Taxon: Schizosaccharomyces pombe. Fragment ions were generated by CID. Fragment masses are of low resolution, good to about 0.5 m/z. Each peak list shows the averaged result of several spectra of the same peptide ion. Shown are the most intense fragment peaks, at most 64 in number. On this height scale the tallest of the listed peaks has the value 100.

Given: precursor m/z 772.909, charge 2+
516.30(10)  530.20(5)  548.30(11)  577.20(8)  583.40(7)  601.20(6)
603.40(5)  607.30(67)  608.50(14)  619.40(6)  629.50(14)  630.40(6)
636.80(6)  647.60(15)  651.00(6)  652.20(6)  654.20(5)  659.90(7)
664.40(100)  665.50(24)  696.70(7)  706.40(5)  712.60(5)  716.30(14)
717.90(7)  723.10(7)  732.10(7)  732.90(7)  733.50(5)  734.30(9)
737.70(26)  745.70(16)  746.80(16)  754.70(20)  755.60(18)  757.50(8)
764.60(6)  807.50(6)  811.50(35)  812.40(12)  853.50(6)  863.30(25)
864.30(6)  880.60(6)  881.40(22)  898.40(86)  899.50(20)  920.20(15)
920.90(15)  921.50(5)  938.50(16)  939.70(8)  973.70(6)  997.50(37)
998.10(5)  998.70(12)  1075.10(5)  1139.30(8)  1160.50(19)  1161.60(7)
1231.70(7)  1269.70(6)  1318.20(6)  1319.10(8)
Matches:
#1 LLSAYVSFGPSFTR | 99%
Elemental formula: C73H109N17O20
Calculated monoisotopic mass: 1543.8035 Da
Explained intensity: 59%
Stretches of unproven order: P10-F12, T13-R14
Peak labels: b5-H2O 530.20 | b5 548.30 | y5 607.30 | a6 619.40 | b6-H2O 629.50 | b6-H2O isotope 630.40 | y12++ 659.90 | y6 664.40 | y6 isotope 665.50 | a7 706.40 | b7-H2O or y13++ 716.30 | b7 734.30 | y7 811.50 | y7 isotope 812.40 | a8 853.50 | b8 or y8-NH3 881.40 | y8 898.40 | y8 isotope 899.50 | b9 938.50 | y9 997.50 | y10 1160.50 | y10 isotope 1161.60 | y11 1231.70 | b12 1269.70